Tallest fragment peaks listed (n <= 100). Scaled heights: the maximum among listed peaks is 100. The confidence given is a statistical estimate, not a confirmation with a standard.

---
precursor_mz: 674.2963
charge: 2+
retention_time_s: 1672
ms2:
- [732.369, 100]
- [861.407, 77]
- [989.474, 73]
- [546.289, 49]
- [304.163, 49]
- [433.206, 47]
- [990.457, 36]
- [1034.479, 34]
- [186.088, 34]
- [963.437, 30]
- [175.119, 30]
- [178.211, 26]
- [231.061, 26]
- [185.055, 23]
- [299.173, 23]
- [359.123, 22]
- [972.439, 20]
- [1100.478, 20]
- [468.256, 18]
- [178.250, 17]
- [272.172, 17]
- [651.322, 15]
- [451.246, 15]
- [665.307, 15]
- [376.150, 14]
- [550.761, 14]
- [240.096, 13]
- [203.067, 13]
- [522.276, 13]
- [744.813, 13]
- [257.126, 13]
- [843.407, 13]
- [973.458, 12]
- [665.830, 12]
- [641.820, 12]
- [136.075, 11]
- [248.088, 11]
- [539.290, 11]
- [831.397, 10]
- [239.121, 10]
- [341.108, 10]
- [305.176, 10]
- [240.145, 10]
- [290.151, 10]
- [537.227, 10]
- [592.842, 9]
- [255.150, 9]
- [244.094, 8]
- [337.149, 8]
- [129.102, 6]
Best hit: DDQQEWLEER (99%)
Molecular formula: C56H82N16O23
Mass error: +3.1 ppm
Intensity explained: 51%
Bonds covered: 8 of 9
Precursor neutral mass: 1346.578 Da
Residues whose order the peaks leave open: none
Assignments:
175.119,y1
304.163,y2
433.206,y3
546.289,y4
732.369,y5
861.407,y6
989.474,y7
231.061,b2
359.123,b3
843.407,y6-H2O
972.439,y7-NH3
550.761,y8-NH3^2
341.108,b3-H2O
203.067,a2
244.094,internal DQ
257.126,internal QQ

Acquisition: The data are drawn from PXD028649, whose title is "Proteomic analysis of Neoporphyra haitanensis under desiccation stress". The sample under study is from Pyropia haitanensis. Sample conditions: material: thalli; treatment: desiccation to 5% relative water content. Protease used: trypsin. The fragmentation method was HCD, and the measurements were made on Orbitrap Fusion Lumos.